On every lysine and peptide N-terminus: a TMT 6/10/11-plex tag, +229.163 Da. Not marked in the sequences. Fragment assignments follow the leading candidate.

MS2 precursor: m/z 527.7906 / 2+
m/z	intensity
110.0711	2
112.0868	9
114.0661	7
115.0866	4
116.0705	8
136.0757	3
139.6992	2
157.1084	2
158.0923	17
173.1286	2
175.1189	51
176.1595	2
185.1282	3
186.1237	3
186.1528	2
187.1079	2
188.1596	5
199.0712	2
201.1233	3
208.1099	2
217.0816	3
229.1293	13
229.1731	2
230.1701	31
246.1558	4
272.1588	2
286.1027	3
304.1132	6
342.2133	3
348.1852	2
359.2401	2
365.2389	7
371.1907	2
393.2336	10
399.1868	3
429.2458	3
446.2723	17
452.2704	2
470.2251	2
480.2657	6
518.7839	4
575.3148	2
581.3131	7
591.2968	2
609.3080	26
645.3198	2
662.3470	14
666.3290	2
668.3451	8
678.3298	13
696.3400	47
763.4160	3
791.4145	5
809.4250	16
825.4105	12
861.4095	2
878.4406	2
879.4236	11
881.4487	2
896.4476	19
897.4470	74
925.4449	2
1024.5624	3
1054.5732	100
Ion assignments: 112.0868 -> immonium R-NH3 | 136.0757 -> immonium Y | 157.1084 -> y1-H2O | 158.0923 -> y1-NH3 | 173.1286 -> SL-CO internal | 175.1189 -> y1 | 185.1282 -> LA internal | 199.0712 -> SE-H2O internal | 201.1233 -> SL internal | 217.0816 -> SE internal | 229.1293 -> y2-NH3 | 230.1701 -> cleaved tag | 246.1558 -> y2 | 272.1588 -> SLA internal | 286.1027 -> SES-H2O internal | 304.1132 -> SES internal | 342.2133 -> y3-NH3 | 359.2401 -> y3 | 365.2389 -> a1 | 393.2336 -> b1 | 429.2458 -> y4-NH3 | 446.2723 -> y4 | 452.2704 -> a2 | 480.2657 -> b2 | 518.7839 -> precursor-H2O++ | 575.3148 -> y5 | 581.3131 -> a3 | 591.2968 -> b3-H2O | 609.3080 -> b3 | 645.3198 -> y6-NH3 | 662.3470 -> y6 | 668.3451 -> a4 | 678.3298 -> b4-H2O | 696.3400 -> b4 | 791.4145 -> b5-H2O | 809.4250 -> b5 | 1054.5732 -> precursor
ID: YSESLAR
Assignment confidence: confident
PTMs: only the fixed ones
Elemental formula: C43[13C]4H76N11[15N]O15
Share of listed intensity explained: 71%
Cleavages seen: 6 of 6

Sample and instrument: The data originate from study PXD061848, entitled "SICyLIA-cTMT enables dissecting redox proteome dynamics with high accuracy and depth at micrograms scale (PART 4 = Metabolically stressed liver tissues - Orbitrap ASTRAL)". The biological material was derived from Mus musculus. The study develops SICyLIA-TMT, which labels reduced and reversibly oxidised cysteines with light and heavy iodoacetamide and multiplexes samples with TMT, optionally adding a carrier channel of heavy-labelled peptides. This part analyses liver lysates from obese ob/ob (leptin-deficient) mice and lean wild-type controls on an Orbitrap Astral, to compare with an earlier instrument. Each run holds all TMT-labelled samples mixed together. Experimental condition: material: liver; mixed tmt channels: wild type and ob/ob liver. Digestion protease: trypsin. Measurements were performed with Orbitrap Astral as the instrument. The software merged each recognised isotope cluster into one peak at charge 1.